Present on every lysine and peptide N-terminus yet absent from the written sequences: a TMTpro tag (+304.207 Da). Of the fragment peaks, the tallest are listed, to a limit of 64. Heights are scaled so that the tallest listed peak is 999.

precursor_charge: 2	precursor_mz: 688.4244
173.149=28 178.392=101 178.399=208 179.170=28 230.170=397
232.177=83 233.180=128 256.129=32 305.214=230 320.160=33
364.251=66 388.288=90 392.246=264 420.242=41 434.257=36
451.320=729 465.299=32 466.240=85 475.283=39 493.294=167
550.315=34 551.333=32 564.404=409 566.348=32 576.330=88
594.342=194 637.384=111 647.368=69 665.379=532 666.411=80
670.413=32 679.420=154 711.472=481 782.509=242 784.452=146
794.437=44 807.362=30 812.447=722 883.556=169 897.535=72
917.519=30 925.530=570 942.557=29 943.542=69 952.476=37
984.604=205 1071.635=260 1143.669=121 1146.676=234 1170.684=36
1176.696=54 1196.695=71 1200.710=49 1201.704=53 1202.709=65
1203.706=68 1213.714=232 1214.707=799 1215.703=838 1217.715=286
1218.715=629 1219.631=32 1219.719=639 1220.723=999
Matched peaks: 451.320 = y1 +K, 564.404 = y2 +L, 711.472 = y3 +F, 782.509 = y4 +A, 883.556 = y5 +T, 984.604 = y6 +T, 392.246 = b1 +S, 493.294 = b2 +T, 594.342 = b3 +T, 665.379 = b4 +A, 812.447 = b5 +F, 925.530 = b6 +L, 475.283 = b2-18, 576.330 = b3-18, 647.368 = b4-18, 794.437 = b5-18, 364.251 = a1, 465.299 = a2, 566.348 = a3, 637.384 = a4, 784.452 = a5, 897.535 = a6, 679.420 = prec-18^2, 320.160 = int TAF, 305.214 = tag ion
Shortlist:
1) STTAFLK, probability 0.99
Mods: only the fixed ones; Formula: C51[13C]14H108N10[15N]4O17; Calculated mass: 1374.8368 Da; Mass error: -1.9 ppm; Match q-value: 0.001; Source protein: Mitochondrial import inner membrane translocase subunit TIM14 (PAM18, Q07914); Protein positions: 95-101; Organism: Saccharomyces cerevisiae

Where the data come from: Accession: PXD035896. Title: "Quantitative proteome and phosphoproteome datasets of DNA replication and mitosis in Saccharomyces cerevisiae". Source organism: Saccharomyces cerevisiae. Sample details: strain: W303; material: cells; genotype: wild type; medium: YEPD (yeast extract, peptone, glucose); method: TMT isobaric labelling. Proteins were cut into peptides with trypsin. Precursor fragmentation: HCD.